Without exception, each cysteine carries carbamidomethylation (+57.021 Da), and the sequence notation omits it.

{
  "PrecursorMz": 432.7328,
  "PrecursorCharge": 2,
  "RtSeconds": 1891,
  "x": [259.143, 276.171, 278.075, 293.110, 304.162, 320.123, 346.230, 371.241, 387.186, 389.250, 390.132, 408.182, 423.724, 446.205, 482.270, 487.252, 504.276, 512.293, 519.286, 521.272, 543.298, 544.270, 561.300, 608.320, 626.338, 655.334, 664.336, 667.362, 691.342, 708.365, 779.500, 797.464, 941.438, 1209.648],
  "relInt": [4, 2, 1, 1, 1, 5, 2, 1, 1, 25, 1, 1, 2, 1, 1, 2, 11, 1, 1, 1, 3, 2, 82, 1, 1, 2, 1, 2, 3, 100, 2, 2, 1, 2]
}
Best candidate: GVFGDLTR [firm, 99%]
Modifications: none; Error: +1.1 ppm; Bonds covered: 5 of 7; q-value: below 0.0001; Species: Flavobacterium johnsoniae; Precursor neutral mass: 863.451 Da
Matched peaks:
  259.143 y2-NH3
  276.171 y2
  304.162 b3
  320.123 internal FGD
  371.241 y3-H2O
  387.186 internal GDLT
  389.250 y3
  423.724 parent-H2O 2+
  487.252 y4-NH3
  504.276 y4
  544.270 y5-NH3
  561.300 y5
  691.342 y6-NH3
  708.365 y6

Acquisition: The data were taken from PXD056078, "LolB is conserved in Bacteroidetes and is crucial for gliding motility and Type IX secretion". The sample analysed here came from Flavobacterium johnsoniae. Proteolysis was carried out with trypsin. Acquisition instrument: timsTOF Pro.